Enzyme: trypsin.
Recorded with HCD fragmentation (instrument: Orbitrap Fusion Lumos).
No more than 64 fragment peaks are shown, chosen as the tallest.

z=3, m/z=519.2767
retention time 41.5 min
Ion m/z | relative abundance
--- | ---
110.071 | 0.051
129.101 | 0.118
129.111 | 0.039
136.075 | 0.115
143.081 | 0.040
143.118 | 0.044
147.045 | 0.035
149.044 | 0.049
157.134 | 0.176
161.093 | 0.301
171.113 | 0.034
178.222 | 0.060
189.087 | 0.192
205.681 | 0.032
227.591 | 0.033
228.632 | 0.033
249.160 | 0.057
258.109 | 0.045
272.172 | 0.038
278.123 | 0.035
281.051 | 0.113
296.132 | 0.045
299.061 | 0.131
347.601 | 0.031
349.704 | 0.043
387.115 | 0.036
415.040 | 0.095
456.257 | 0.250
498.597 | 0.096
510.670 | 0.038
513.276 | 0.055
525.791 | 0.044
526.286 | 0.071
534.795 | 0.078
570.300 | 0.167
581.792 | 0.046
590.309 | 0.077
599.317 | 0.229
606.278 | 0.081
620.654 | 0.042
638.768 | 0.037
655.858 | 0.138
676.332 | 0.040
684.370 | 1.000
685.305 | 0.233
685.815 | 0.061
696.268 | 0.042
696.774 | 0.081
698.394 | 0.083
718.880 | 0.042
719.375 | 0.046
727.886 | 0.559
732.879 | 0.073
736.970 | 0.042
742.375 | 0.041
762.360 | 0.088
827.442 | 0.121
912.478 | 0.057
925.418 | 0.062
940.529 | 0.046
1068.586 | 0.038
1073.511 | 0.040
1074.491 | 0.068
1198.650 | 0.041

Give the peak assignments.
y2	272.17
y4	456.26
y4++	228.63
y5	570.30
y6	698.39
y6++	349.70
y7	827.44
y8	940.53
y9	1068.59
y9++	534.80
y11++	655.86
y12++	684.37
y13++	727.89
b2	189.09
y9-H2O++	525.79
y9-NH3++	526.29
y13-H2O++	718.88
y13-NH3++	719.38
b11-H2O++	590.31
a2	161.09
prec-H2O+++	513.28
int GL-CO	143.12
int GL	171.11
int EQ	258.11

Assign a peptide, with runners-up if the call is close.
TSGLEQLEKNPSPR
How sure: 99%

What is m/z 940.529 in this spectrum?
That peak, m/z 940.529, is y8: the last 8 residues (LEKNPSPR), charge 1+.